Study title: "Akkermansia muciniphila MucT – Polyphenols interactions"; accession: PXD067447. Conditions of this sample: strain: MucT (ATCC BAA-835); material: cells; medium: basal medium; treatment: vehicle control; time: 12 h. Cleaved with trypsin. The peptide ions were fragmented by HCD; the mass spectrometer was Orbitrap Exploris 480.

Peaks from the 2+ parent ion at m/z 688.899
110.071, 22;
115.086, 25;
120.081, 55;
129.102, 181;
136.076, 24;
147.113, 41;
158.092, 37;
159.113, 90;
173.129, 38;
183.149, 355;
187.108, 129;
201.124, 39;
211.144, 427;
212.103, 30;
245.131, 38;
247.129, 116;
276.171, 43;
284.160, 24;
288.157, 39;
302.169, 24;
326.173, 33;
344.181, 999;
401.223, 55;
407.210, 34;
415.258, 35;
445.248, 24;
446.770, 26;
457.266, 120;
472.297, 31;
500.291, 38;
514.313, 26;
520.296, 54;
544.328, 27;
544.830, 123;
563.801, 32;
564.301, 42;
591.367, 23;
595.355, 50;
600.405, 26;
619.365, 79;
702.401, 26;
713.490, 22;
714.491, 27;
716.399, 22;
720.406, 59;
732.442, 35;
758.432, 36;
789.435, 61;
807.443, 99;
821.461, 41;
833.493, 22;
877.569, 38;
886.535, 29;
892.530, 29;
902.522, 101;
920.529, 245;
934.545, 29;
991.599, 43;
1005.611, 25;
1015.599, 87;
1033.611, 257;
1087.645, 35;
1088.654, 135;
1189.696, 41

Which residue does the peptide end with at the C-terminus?
Aspartate [D].

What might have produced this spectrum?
{"FKMLVTSILPLD": "firm, 99%"}

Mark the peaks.
y2 at 247.129, y3 at 344.181, y4 at 457.266, y7 at 758.432, b2 at 276.171, b3 at 407.210, b4 at 520.296, b5 at 619.365, b6 at 720.406, b7 at 807.443, b8 at 920.529, b9 at 1033.611, y3-H2O at 326.173, b6-H2O at 702.401, b7-H2O at 789.435, b8-H2O at 902.522, b9-H2O at 1015.599, a5 at 591.367, a8 at 892.530, a9 at 1005.611, int(VT-CO) at 173.129, int(LP-CO) at 183.149, int(VT) at 201.124, int(LP) at 211.144, int(ML) at 245.131, int(TSI-H2O) at 284.160, int(TSI) at 302.169, int(TSIL) at 415.258, int(MLVT) at 445.248, int(KMLV) at 472.297, imm F at 120.081
Another precursor seems to contribute: SVTPNYLLNLLK, 2+, precursor 687.90. Ions: y1 at 147.113, b2 at 187.108, b3 at 288.157, y5 at 600.405, y6 at 713.490, y9 at 1087.645